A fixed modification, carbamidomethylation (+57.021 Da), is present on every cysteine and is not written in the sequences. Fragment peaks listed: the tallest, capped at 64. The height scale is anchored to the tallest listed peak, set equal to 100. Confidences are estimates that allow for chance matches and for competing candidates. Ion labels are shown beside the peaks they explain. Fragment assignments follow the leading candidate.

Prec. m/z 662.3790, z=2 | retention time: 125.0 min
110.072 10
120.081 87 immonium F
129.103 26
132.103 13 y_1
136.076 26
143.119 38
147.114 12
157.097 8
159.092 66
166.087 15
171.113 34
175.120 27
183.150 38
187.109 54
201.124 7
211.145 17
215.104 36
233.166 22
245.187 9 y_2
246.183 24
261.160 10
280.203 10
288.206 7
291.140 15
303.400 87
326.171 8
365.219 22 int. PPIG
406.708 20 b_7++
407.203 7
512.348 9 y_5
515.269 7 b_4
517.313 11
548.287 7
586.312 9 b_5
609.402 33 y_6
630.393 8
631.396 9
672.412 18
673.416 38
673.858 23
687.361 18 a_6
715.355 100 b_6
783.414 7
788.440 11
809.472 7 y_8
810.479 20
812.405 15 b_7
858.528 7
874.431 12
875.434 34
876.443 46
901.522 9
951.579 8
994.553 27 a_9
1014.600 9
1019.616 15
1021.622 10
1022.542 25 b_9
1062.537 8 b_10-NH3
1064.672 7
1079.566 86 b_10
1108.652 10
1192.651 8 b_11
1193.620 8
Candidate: RPFNAEPPIGLL, almost certain, 99%
Theoretical neutral mass: 1322.7347 Da
Cleavages seen: 7 of 11
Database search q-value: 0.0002
From protein: Sulfite oxidase, mitochondrial (shop, Q9VWP4)
Termini: one end was not made by the enzyme
Residues the ladder does not order: R1-N4, P8-I9

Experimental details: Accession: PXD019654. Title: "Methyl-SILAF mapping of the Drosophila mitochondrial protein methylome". Sampled organism(s): Drosophila melanogaster. The peptides come from proteins digested with trypsin. Frag. method: HCD.